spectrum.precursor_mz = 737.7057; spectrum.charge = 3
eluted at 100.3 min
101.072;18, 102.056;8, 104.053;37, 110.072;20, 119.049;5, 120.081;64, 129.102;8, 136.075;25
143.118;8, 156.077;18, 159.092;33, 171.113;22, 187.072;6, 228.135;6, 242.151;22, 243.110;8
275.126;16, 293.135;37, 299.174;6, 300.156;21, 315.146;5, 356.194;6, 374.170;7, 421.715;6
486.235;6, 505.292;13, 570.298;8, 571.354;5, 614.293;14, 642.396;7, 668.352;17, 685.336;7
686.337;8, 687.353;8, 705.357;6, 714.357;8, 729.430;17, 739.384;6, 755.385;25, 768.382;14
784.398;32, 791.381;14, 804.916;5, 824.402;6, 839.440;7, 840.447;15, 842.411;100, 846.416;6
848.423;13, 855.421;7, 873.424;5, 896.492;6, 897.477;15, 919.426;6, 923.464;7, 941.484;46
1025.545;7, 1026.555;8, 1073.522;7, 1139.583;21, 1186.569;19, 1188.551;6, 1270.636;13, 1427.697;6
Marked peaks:
156.077	y1 +H
293.135	y2 +H
505.292	y4 +LV
668.352	y5 +Y
755.385	y6 +S
842.411	y7 +S
421.715	y7 2+
941.484	y8 +V
1186.569	y10 +NM
1427.697	y12 +LQ
714.357	y12 2+
171.113	b2 +LG
300.156	b3 +E
486.235	b4 +W
614.293	b5 +Q
685.336	b6 +A
784.398	b7 +V
897.477	b8 +L
1025.545	b9 +Q
1139.583	b10 +N
1270.636	b11 +M
275.126	y2-H2O
824.402	y7-H2O
923.464	y8-H2O
705.357	y12-H2O 2+
143.118	a2
187.072	GE internal
242.151	LQ internal
243.110	QN internal
299.174	QAV internal
315.146	WQ internal
356.194	LQN internal
101.072	immonium Q
102.056	immonium E
104.053	immonium M
110.072	immonium H
136.075	immonium Y
159.092	immonium W
1026.555	b9 isotope
Call: LGEWQAVLQNMVSSYLVHH (prob. 99%)
Theoretical neutral mass: 2210.0943 Da
Error: +0.5 ppm
Protein: Ran-binding protein 10 (RANBP10, Q6VN20)
Protein positions: 250-268
Observed mass: 2210.095 Da

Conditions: Sampled organism(s): Homo sapiens. Sample conditions: strain: Jurkat; extract: K-GG peptide immunoprecipitation; method: SILAC triple labelling (light/medium/heavy), basic reversed-phase fractionation; fraction: basic reversed-phase fraction 6. The experiment used HCD for fragmentation.